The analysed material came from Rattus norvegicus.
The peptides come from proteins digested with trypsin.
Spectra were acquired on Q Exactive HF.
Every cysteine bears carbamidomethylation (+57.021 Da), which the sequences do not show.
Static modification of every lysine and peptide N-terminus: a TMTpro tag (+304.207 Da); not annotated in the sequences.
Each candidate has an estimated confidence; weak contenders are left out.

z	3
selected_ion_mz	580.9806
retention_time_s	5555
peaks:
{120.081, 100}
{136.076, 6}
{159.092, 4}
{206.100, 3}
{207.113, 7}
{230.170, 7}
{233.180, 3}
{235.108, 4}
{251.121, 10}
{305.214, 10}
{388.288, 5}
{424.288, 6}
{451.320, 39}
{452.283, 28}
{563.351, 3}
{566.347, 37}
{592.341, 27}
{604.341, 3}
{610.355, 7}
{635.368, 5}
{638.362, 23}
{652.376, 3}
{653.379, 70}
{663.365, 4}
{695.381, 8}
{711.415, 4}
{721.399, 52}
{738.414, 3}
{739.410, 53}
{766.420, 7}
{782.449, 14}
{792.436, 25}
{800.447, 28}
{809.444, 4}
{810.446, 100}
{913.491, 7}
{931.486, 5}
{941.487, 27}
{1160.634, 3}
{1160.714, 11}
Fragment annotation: 120.081 = immonium F | 810.446 = b4+ | 653.379 = y3+ | 739.410 = b3+ | 721.399 = b3-H2O+ | 451.320 = y1+ | 566.347 = y2+ | 452.283 = b1+ | 800.447 = y4+ | 941.487 = b5+ | 792.436 = b4-H2O+ | 638.362 = b2+ | 782.449 = a4+ | 305.214 = tag ion | 207.113 = int(FS-CO) | 913.491 = a5+ | 424.288 = a1+ | 931.486 = y5+ | 635.368 = y3-H2O+ | 711.415 = a3+ | 159.092 = immonium W | 235.108 = int(FS)
Likeliest peptide: FWTAMFSDK
Certainty: confident, 99%
Could also be: none in contention
Modifications: only the fixed ones
Elemental formula: C70[13C]14H123N13[15N]4O20S
Calculated monoisotopic mass: 1739.9202 Da
Precursor mass error: -0.1 ppm
Bond coverage: 8 of 8
Measured neutral mass: 1739.920 Da
Order taken from the database: none